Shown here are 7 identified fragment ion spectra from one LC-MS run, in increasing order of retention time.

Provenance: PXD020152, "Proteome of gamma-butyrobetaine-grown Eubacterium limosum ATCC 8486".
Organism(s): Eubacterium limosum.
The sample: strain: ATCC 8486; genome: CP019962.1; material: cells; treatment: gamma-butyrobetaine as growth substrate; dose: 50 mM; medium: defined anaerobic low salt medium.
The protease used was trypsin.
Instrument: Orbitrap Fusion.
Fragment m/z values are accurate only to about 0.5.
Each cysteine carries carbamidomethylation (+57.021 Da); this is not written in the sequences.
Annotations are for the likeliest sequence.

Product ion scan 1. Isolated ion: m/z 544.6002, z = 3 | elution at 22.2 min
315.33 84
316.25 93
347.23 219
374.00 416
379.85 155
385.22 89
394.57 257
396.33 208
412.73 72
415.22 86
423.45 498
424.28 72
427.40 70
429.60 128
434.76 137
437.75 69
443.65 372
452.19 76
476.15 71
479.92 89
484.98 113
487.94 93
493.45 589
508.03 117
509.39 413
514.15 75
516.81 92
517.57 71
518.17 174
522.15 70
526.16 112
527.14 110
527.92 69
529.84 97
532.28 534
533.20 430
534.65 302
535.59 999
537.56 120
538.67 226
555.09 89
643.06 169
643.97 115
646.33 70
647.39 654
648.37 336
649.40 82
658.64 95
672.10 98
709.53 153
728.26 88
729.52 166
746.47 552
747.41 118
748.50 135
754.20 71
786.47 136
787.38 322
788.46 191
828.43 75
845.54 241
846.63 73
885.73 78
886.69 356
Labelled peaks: 315.33 [a3], 347.23 [y3], 374.00 [y7^2], 394.57 [b7^2], 423.45 [y8^2], 443.65 [b8^2], 479.92 [y9^2], 493.45 [b9^2], 532.28 [y5], 647.39 [y6], 648.37 [y6 13C], 672.10 [b13^2], 709.53 [y13^2], 729.52 [b14^2], 746.47 [y7], 747.41 [y7 13C], 787.38 [b7], 788.46 [b7 13C], 845.54 [y8], 846.63 [y8 13C], 886.69 [b8]
Sequence: VDKDN(deam)TIVVDGQGDR
Est. probability: 0.95
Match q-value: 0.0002

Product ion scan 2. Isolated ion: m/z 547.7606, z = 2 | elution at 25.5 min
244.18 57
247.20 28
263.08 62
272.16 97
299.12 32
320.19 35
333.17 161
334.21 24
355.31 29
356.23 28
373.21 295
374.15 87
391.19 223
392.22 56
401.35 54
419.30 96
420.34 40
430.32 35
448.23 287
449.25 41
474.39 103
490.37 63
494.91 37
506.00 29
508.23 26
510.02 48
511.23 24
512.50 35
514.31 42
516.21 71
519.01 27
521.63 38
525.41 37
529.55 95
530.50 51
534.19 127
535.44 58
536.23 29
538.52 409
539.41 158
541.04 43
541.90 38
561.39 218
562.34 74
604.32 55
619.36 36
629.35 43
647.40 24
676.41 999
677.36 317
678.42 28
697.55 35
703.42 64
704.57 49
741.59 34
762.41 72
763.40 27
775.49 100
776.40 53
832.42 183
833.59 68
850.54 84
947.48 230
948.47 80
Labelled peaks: 263.08 [b2], 272.16 [y5-H2O^2], 320.19 [b3], 333.17 [y3], 391.19 [a4], 419.30 [b4], 430.32 [y4-H2O], 448.23 [y4], 449.25 [y4 13C], 474.39 [y9^2], 516.21 [b5-H2O], 534.19 [b5], 538.52 [prec-H2O^2], 561.39 [y5], 562.34 [y5 13C], 619.36 [a6], 629.35 [b6-H2O], 647.40 [b6], 676.41 [y6], 677.36 [y6 13C], 762.41 [b7], 763.40 [b7 13C], 775.49 [y7], 776.40 [y7 13C], 832.42 [y8 or b8-NH3], 947.48 [y9], 948.47 [y9 13C]
Sequence: FN(deam)GVDLDSAR
Est. probability: 0.99
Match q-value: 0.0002

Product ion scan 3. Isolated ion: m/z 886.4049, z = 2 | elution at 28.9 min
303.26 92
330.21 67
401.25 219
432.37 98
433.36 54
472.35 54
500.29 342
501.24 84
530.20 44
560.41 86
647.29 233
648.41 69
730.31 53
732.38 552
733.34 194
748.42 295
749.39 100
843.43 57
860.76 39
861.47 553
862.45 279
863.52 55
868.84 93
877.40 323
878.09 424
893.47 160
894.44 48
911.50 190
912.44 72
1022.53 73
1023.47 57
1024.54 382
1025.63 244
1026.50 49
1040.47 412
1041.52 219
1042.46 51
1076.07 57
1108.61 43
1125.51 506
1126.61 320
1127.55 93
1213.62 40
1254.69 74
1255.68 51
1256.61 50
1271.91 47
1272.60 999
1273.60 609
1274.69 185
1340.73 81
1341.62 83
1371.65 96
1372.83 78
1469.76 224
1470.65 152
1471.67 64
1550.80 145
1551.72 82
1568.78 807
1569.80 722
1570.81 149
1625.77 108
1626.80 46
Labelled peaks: 303.26 [y3], 330.21 [b3], 401.25 [b4], 432.37 [y4], 472.35 [a5], 500.29 [b5], 501.24 [b5 13C], 560.41 [y5], 647.29 [b6], 648.41 [b6 13C], 730.31 [b7-H2O], 732.38 [y7], 733.34 [y7 13C], 748.42 [b7], 749.39 [b7 13C], 843.43 [y8-H2O], 861.47 [y8], 862.45 [y8 13C], 877.40 [prec-H2O^2], 893.47 [b8-H2O], 894.44 [b8-H2O 13C], 911.50 [b8], 912.44 [b8 13C], 1022.53 [b9-H2O], 1023.47 [b9-H2O 13C], 1024.54 [y9], 1025.63 [y9 13C], 1040.47 [b9], 1041.52 [b9 13C], 1108.61 [y10-NH3], 1125.51 [y10], 1126.61 [y10 13C], 1254.69 [y11-H2O], 1272.60 [y11], 1273.60 [y11 13C], 1340.73 [b12], 1341.62 [b12 13C], 1371.65 [y12], 1372.83 [y12 13C], 1469.76 [b13], 1470.65 [b13 13C], 1550.80 [b14-H2O], 1568.78 [b14], 1569.80 [b14 13C], 1625.77 [b15], 1626.80 [b15 13C]
Sequence: DVDAVFTYEN(deam)GQEVGK
Est. probability: 0.90
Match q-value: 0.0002

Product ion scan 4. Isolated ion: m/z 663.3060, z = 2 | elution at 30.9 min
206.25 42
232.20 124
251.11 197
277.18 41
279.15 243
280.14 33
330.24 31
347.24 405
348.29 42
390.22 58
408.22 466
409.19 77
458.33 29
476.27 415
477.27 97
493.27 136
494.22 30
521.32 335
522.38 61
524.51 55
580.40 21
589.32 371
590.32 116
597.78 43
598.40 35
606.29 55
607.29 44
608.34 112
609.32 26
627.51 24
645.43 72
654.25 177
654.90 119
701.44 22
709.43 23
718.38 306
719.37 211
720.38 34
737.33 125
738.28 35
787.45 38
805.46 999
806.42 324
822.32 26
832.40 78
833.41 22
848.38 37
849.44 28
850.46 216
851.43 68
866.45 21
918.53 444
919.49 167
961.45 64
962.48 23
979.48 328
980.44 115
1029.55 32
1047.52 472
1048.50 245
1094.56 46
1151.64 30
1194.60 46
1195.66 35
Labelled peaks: 232.20 [y2], 251.11 [a2], 279.15 [b2], 330.24 [y3-NH3], 347.24 [y3], 390.22 [b3-H2O], 408.22 [b3], 409.19 [b3 13C], 458.33 [y4-H2O], 476.27 [y4], 477.27 [y4 13C], 493.27 [a4], 521.32 [b4], 522.38 [b4 13C], 580.40 [a5], 589.32 [y5], 608.34 [b5], 609.32 [b5 13C], 654.25 [prec-H2O^2], 701.44 [y6-NH3], 709.43 [a6], 718.38 [y6], 737.33 [b6], 738.28 [b6 13C], 787.45 [y7-H2O], 805.46 [y7], 806.42 [y7 13C], 832.40 [b7-H2O], 833.41 [b7-H2O 13C], 850.46 [b7], 851.43 [b7 13C], 918.53 [y8], 919.49 [y8 13C], 961.45 [b8-H2O], 962.48 [b8-H2O 13C], 979.48 [b8], 980.44 [b8 13C], 1029.55 [y9-H2O], 1047.52 [y9], 1048.50 [y9 13C], 1094.56 [b9], 1151.64 [b10], 1194.60 [y10], 1195.66 [y10 13C]
Sequence: MFEISELEN(deam)GR
Est. probability: 0.99
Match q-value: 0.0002

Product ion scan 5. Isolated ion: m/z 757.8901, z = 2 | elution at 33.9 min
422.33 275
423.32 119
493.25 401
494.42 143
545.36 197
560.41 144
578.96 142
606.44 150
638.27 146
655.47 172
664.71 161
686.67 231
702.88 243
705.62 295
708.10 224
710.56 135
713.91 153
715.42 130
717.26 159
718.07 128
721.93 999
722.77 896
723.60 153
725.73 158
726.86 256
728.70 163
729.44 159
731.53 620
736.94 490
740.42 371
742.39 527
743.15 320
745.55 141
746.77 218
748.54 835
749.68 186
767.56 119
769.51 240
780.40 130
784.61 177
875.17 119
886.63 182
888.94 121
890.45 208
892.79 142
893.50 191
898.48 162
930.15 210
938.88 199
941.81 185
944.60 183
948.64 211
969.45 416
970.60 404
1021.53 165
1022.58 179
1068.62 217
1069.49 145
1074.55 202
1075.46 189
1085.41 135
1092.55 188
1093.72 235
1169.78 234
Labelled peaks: 422.33 [y3], 493.25 [y4], 494.42 [y4 13C], 545.36 [b5], 606.44 [y5], 745.55 [b7], 748.54 [prec-H2O^2], 769.51 [y6], 890.45 [b8-H2O], 898.48 [y7], 969.45 [y8], 1021.53 [b9], 1068.62 [y9], 1069.49 [y9 13C], 1074.55 [b10-H2O], 1092.55 [b10], 1169.78 [y10]
Sequence: CALTVAEYLAFQK at M+1
Est. probability: 0.99
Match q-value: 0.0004

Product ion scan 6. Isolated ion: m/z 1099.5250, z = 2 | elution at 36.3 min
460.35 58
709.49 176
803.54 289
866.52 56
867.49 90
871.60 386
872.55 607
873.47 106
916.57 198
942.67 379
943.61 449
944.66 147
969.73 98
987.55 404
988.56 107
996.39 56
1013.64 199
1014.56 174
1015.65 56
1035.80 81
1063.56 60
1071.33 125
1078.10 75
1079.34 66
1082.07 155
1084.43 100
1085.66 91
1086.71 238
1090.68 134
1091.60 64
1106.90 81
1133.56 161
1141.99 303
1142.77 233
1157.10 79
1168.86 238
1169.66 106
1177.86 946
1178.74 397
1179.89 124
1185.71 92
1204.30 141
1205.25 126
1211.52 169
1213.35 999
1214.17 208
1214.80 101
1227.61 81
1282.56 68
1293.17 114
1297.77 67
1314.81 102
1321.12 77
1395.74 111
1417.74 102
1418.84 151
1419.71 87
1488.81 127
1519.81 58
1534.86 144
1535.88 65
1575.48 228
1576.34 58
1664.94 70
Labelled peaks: 460.35 [y4], 803.54 [y7], 866.52 [b8-H2O], 867.49 [b8-NH3], 916.57 [y8], 987.55 [y9], 988.56 [y9 13C], 996.39 [b9-NH3], 1013.64 [b9], 1035.80 [y19^2], 1086.71 [y10], 1090.68 [prec-H2O^2], 1185.71 [y11], 1211.52 [b11], 1282.56 [b12], 1297.77 [y12-NH3], 1314.81 [y12], 1395.74 [b13], 1534.86 [y14], 1535.88 [y14 13C]
Sequence: QMFGAEGYEVVAIN(deam)DLTSPR
Est. probability: 0.95
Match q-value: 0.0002

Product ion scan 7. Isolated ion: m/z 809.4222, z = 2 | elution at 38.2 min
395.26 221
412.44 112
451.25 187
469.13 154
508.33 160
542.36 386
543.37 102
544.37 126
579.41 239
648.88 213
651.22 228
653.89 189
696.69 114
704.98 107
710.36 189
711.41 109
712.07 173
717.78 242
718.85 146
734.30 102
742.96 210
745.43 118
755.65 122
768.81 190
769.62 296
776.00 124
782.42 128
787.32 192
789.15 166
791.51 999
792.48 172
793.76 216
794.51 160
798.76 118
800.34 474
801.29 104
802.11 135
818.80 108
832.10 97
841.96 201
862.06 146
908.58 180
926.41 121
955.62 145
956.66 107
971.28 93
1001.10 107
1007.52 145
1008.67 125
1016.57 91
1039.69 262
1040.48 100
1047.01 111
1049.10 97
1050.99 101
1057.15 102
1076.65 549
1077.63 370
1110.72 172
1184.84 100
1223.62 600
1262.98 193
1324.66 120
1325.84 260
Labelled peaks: 395.26 [y3], 508.33 [y4], 542.36 [b5], 543.37 [b5 13C], 579.41 [y5], 710.36 [b7], 711.41 [b7 13C], 800.34 [prec-H2O^2], 908.58 [y8], 926.41 [b9], 1039.69 [b10], 1076.65 [y10], 1077.63 [y10 13C], 1110.72 [b11], 1223.62 [b12], 1324.66 [b13]
Sequence: ELLN(deam)APADTIALTQF
Est. probability: 0.90
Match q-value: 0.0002